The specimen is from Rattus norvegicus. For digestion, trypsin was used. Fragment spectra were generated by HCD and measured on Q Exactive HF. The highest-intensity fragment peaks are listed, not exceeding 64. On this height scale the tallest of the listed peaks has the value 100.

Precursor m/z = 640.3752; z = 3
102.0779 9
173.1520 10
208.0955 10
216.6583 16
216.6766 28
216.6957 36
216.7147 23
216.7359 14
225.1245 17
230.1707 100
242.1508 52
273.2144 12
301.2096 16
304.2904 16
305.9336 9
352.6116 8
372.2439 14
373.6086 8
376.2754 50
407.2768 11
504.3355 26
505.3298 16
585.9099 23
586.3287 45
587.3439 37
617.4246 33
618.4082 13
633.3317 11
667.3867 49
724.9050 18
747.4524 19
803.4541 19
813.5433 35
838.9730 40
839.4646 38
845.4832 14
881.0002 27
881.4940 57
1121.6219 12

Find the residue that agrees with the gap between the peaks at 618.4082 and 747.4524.
The spacing of 129.0442 matches glutamate (E), whose residue mass is 129.0426.

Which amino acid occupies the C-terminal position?
That is lysine (K).

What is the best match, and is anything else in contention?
{"[TMT6plex]-AAVDNK[TMT6plex]DELEK[TMT6plex]": 0.99}

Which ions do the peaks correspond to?
- intact tag, 230.17
- a1, 273.21
- b1, 301.21
- b2, 372.24
- y1, 376.28
- b4, 586.33
- y3, 618.41
- y7^2, 667.39
- y8^2, 724.91
- y4, 747.45